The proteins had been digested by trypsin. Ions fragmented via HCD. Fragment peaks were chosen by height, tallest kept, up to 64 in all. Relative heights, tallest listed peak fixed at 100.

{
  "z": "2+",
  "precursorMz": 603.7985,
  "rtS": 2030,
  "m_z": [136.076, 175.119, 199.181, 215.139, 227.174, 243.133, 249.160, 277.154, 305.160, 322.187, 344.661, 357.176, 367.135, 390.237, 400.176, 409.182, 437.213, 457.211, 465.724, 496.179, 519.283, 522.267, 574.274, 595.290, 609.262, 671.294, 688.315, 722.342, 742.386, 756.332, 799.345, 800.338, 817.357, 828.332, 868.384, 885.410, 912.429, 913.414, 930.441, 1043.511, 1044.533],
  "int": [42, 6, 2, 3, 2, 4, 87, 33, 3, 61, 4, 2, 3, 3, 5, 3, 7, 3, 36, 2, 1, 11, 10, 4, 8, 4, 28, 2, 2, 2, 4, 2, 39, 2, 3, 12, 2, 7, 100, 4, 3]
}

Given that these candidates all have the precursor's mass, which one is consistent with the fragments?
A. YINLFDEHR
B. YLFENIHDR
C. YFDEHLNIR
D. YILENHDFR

Answer: D
Number of matched b and y ions: 6 for A, 6 for B, 3 for C and 15 for D.

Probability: 0.99
Marked peaks:
136.076 Y immonium
175.119 y1
199.181 IL-CO internal
215.139 LE-CO internal
227.174 IL internal
243.133 LE internal
249.160 a2
277.154 b2
305.160 y2-NH3
322.187 y2
344.661 y5^2+
357.176 LEN internal
367.135 NHD internal
390.237 b3
400.176 y6-H2O^2+
409.182 y6^2+
437.213 y3
457.211 y7-NH3^2+
465.724 y7^2+
496.179 ENHD internal
519.283 b4
522.267 y8^2+
574.274 y4
595.290 precursor-NH3^2+
671.294 y5-NH3
688.315 y5
799.345 y6-H2O
800.338 y6-NH3
817.357 y6
868.384 b7-NH3
885.410 b7
912.429 y7-H2O
913.414 y7-NH3
930.441 y7